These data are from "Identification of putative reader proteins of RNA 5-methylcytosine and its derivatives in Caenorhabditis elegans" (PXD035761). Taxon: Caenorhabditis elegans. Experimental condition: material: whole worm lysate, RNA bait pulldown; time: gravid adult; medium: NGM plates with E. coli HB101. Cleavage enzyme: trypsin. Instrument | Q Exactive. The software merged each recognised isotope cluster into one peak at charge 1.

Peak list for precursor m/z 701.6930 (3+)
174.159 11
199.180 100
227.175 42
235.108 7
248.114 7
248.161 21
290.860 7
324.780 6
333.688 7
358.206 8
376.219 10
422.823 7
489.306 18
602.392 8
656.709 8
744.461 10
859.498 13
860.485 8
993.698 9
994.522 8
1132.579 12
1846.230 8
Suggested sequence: LLEEGKDEMAQDAALLQTK
Confidence in the match: 0.90
Modifications: none | Matched intensity: 68% | Bonds covered: 7 of 18 | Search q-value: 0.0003 | Source protein: Uncharacterized protein F23B12.7 (F23B12.7, Q19753) | Residues: 126-144 | Protein's organism: Caenorhabditis elegans | Precursor neutral mass: 2102.057 Da
Interpreted peaks: [(199.180, "a2"), (227.175, "b2"), (248.161, "y2"), (358.206, "y3-H2O"), (376.219, "y3"), (489.306, "y4"), (602.392, "y5"), (744.461, "y7"), (859.498, "y8")]